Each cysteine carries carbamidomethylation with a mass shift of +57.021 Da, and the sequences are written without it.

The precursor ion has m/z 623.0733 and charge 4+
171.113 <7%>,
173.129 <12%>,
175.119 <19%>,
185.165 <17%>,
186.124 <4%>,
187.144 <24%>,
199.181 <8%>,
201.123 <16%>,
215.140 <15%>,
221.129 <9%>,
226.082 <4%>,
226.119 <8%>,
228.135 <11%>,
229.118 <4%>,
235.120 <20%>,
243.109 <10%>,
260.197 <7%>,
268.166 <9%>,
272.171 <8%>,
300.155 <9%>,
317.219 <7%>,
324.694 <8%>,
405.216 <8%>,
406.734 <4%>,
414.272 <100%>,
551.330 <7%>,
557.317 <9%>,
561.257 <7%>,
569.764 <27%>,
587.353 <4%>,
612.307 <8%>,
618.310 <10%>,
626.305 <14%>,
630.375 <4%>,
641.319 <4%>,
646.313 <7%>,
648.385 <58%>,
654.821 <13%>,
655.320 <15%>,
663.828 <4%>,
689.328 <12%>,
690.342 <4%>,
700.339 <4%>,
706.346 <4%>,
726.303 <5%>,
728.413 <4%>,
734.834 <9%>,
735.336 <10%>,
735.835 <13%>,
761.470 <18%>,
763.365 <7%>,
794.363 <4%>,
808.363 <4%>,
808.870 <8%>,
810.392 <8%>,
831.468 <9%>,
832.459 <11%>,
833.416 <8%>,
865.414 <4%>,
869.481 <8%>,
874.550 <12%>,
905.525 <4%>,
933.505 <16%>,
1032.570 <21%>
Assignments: y2 +LK = 260.197, y3 +G = 317.219, y4 +P = 414.272, y5 +H = 551.330, y6 +P = 648.385, y6++ = 324.694, y7 +L = 761.470, y8 +L = 874.550, b9++ = 569.764, b10++ +L = 626.305, b11++ +G = 654.821, b12++ +C = 734.834, b13++ +F = 808.363, b9-NH3++ = 561.257, b11-NH3++ = 646.313, internal-PGL = 268.166, b11++ 13C = 655.320, b12++ 13C = 735.336, b12++ 13C2 = 735.835, b13++ 13C = 808.870
Candidates, best first: {"KHIHNCFSNLGCFLLPHPGLK": "near certain, 99%"}
Molecular formula: C113H173N33O27S2; Calculated mass: 2488.2620 Da; Intensity explained: 47%; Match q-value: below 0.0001; From protein: Atlastin-2 (Atl2, Q6PA06); Location: 282-302; Protein's organism: Mus musculus; Observed mass: 2488.264 Da

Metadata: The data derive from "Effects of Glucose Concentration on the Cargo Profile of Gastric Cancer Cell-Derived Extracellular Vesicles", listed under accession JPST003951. Sample source (organism): Mus musculus. EVs isolated from conditioned media of GAN-KP cells; proteins analysed by LC-MS/MS on a Q Exactive and searched against SwissProt Mus musculus. Experimental condition: strain: GAN-KP gastric cancer cells; material: extracellular vesicles from conditioned medium. Proteins were digested with trypsin. For these measurements the instrument was Q Exactive.